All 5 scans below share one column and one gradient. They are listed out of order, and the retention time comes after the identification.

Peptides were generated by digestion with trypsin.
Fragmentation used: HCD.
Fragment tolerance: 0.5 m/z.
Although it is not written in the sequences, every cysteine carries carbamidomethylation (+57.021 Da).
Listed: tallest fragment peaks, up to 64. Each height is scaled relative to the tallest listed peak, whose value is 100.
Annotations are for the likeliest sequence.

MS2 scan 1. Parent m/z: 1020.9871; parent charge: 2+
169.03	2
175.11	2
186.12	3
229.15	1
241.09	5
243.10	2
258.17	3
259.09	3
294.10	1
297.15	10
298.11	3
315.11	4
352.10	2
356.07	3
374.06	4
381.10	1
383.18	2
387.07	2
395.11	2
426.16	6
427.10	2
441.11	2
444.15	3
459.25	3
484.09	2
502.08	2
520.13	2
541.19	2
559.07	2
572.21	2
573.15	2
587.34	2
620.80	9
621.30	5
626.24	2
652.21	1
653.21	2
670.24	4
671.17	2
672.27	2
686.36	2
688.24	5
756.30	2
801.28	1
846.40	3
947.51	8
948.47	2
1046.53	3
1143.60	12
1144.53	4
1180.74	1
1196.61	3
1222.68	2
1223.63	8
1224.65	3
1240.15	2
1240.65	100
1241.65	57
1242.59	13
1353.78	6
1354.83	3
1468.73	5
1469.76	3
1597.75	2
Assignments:
  175.11 y1
  459.25 y4
  587.34 y5
  686.36 y6
  846.40 y7
  947.51 y8
  1046.53 y9
  1143.60 y10
  1240.65 y11
  620.80 y11^2
  1353.78 y12
  1468.73 y13
  315.11 b3
  444.15 b4
  573.15 b5
  688.24 b6
  801.28 b7
  1222.68 y11-H2O
  1223.63 y11-NH3
  169.03 b2-H2O
  297.15 b3-H2O
  426.16 b4-H2O
  670.24 b6-H2O
  948.47 y8 M+1
  1144.53 y10 M+1
  1224.65 y11-NH3 M+1
  1241.65 y11 M+1
  1354.83 y12 M+1
  1469.76 y13 M+1
Likeliest peptide: EGQEEDIPPVTCVQNGLR (99%)
Retention time: 54.8 min

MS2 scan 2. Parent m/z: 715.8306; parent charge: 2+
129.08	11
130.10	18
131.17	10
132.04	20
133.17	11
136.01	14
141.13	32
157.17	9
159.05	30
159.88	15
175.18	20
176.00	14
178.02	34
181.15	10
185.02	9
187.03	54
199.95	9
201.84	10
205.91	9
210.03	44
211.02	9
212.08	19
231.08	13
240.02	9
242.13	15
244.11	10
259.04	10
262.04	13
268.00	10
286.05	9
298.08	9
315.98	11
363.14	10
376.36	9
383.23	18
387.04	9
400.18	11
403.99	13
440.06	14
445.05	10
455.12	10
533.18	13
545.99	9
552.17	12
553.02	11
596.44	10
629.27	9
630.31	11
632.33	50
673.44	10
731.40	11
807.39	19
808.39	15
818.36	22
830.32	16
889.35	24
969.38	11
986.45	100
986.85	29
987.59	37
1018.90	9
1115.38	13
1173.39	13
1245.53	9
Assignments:
  175.18 y1
  533.18 y4
  632.33 y5
  818.36 y6
  889.35 y7
  986.45 y8
  1115.38 y9
  187.03 b2
  315.98 b3
  445.05 b4
  157.17 y1-H2O
  298.08 b3-H2O
Likeliest peptide: GEEEPAWVQTER (99%)
Retention time: 39.7 min

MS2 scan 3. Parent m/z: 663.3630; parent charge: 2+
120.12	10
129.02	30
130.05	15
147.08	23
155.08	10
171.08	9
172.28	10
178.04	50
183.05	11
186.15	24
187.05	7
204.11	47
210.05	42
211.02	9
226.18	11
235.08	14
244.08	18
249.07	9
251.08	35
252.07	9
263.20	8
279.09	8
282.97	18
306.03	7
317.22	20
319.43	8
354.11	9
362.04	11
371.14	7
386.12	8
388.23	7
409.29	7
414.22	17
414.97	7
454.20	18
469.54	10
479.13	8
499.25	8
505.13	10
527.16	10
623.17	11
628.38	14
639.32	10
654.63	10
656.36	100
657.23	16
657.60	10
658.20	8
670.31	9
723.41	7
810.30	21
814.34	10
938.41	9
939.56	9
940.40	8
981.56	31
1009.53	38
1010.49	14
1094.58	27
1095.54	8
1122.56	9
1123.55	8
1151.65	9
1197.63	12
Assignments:
  147.08 y1
  204.11 y2
  317.22 y3
  388.23 y4
  670.31 y7
  414.22 b4
  527.16 b5
  656.36 b6
  810.30 b8
  938.41 b9
  1009.53 b10
  1122.56 b11
  371.14 y4-NH3
  639.32 b6-NH3
  129.02 a1
  386.12 a4
  628.38 a6
  186.15 a2 or y2-H2O
  1094.58 y11-H2O or a11
  1151.65 y12-H2O or a12
  654.63 p-H2O^2
  657.23 b6 M+1
  1010.49 b10 M+1
Likeliest peptide: RGAELEPGQALGK (99%)
Retention time: 33.3 min

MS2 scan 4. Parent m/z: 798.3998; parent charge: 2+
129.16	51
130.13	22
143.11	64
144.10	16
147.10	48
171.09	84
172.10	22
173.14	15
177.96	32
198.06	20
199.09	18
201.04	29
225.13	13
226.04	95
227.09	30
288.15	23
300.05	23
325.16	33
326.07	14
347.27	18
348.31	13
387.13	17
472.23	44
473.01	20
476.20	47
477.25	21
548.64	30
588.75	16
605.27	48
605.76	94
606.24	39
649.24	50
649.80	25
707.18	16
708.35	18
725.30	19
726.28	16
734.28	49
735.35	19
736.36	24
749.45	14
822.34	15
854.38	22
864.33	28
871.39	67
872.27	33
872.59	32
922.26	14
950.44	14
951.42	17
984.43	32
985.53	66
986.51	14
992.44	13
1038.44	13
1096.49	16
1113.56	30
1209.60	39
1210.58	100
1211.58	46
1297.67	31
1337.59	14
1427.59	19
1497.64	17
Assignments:
  147.10 y1
  347.27 y3
  476.20 y4
  605.27 y5
  734.28 y6
  871.39 y7
  984.43 y8
  1209.60 y10
  605.76 y10^2
  649.24 y11^2
  171.09 b2
  300.05 b3
  387.13 b4
  725.30 b7
  129.16 y1-H2O
  854.38 y7-NH3
  708.35 b7-NH3
  143.11 a2
  735.35 y6 M+1
  872.27 y7 M+1
Likeliest peptide: VAESPQLHEEESLK (99%)
Retention time: 33.3 min

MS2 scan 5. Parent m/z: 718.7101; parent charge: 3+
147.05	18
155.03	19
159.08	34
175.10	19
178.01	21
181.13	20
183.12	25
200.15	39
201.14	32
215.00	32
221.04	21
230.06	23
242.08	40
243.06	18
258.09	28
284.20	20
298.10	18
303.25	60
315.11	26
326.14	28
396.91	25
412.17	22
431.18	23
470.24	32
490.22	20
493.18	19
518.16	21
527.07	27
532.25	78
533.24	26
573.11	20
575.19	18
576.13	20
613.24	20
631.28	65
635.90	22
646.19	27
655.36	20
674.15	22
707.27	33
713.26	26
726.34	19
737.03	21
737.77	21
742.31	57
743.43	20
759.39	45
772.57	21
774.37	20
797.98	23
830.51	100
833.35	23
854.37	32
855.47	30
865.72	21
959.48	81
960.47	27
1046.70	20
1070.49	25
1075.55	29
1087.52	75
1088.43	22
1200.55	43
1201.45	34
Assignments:
  175.10 y1
  303.25 y3
  431.18 y4
  532.25 y5
  631.28 y6
  759.39 y7
  830.51 y8
  959.48 y9
  1087.52 y10
  1200.55 y11
  707.27 y13^2
  242.08 b2
  742.31 b7
  1070.49 y10-NH3
  533.24 y5 M+1
  743.43 b7 M+1
  960.47 y9 M+1
  1088.43 y10 M+1
  1201.45 y11 M+1
Likeliest peptide: IQDGEAQLVIQEAQVTQAGR (99%)
Retention time: 59.0 min